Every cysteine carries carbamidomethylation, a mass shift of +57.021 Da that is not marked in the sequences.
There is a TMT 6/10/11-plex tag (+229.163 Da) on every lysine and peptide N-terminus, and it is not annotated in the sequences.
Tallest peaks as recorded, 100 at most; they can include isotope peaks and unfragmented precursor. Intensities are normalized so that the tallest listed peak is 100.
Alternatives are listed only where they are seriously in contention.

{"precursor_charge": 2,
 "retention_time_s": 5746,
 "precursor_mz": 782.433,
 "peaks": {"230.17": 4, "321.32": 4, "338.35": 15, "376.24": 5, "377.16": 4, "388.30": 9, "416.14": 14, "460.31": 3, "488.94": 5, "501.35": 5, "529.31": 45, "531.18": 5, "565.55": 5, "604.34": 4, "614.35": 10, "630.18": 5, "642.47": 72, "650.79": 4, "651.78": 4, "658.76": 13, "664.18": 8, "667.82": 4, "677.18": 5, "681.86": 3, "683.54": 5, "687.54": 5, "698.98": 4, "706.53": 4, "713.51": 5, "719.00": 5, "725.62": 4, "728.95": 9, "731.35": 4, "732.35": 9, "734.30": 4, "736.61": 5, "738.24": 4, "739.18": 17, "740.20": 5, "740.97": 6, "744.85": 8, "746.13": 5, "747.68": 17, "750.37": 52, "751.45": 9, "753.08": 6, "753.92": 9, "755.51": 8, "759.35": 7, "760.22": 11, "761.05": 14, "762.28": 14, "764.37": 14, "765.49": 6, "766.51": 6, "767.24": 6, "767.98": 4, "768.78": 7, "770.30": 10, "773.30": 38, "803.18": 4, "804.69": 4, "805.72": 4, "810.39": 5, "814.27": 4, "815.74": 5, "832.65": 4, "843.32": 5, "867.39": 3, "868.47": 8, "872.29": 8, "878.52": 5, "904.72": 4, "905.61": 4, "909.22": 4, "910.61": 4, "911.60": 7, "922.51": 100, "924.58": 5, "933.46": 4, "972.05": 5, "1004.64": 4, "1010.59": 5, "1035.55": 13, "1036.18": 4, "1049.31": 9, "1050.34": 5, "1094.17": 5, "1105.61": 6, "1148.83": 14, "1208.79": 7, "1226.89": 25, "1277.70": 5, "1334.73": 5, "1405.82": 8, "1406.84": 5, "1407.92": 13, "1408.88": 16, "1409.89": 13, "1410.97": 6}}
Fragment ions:
338.35,y2
922.51,y8
1035.55,y9
1148.83,y10
1277.70,y11
416.14,b2
529.31,b3
642.47,b4
911.60,b7
1010.59,b8
1226.89,b10
1208.79,b10-H2O
388.30,a2
501.35,a3
614.35,a4
773.30,prec-H2O^2
What it could be:
* GELIPATVSEYR [99%]
Mods: only the fixed ones
Chemical formula: C67[13C]4H115N16[15N]O22
Explained intensity: 40%
Bond coverage: 7 of 11
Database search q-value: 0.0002
Protein: DNA polymerase epsilon catalytic subunit (PAPYR_5193, A0ABQ8UNM0)
Position in protein: 1308-1319
Taxon: Paratrimastix pyriformis
Residues the ladder does not order: P5-T7, S9-E10, Y11-R12

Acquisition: Species: Paratrimastix pyriformis. Recorded for this sample: material: cells; tmt channels: differential centrifugation subcellular fractions (LOPIT). Digestion enzyme: trypsin. The mass spectrometer used was Orbitrap Fusion, with CID as the fragmentation method. Fragment masses are of low resolution, good to about 0.5 m/z.